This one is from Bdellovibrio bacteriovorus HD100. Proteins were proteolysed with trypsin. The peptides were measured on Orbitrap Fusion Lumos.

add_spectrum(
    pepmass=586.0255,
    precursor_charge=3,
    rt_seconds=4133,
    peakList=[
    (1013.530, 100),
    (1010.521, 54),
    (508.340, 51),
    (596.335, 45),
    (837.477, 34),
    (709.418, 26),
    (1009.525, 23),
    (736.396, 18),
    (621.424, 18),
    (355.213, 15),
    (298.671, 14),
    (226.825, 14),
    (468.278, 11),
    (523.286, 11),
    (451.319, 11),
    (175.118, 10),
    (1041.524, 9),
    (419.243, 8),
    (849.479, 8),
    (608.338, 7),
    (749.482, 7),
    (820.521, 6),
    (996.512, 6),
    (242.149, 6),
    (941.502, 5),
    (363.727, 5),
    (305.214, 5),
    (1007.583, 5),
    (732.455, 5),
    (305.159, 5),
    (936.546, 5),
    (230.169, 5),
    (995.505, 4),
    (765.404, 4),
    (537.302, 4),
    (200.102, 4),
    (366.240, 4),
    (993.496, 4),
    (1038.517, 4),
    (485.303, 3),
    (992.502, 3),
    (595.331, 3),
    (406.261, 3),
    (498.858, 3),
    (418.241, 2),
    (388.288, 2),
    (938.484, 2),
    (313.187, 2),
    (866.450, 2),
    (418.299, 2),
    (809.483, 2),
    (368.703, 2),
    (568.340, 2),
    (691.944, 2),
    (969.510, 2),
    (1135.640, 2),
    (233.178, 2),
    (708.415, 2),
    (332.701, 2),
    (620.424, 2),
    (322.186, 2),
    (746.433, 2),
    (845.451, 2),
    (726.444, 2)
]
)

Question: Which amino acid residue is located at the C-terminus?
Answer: K = lysine.

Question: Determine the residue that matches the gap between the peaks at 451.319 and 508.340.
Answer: The gap comes to 57.021. The residue that fits is glycine (G), residue mass 57.021.

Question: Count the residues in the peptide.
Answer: Number of residues: 10.

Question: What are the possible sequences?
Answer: [TMTpro]-YQLQVAQLGK[TMTpro], 99%

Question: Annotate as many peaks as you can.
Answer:
* 451.319 = y1
* 508.340 = y2
* 621.424 = y3
* 749.482 = y4
* 820.521 = y5
* 468.278 = b1
* 596.335 = b2
* 709.418 = b3
* 837.477 = b4
* 936.546 = b5
* 1007.583 = b6
* 1135.640 = b7
* 732.455 = y4-17
* 568.340 = a2
* 809.483 = a4
* 313.187 = int AQL
* 305.214 = cleaved tag
Probably co-isolated: [TMTpro]-TMAQLFR, 2+, precursor 585.84. Ions: y1 175.118, y2 322.186, b2 537.302, b3 608.338, b4 736.396, y6 765.404, b5 849.479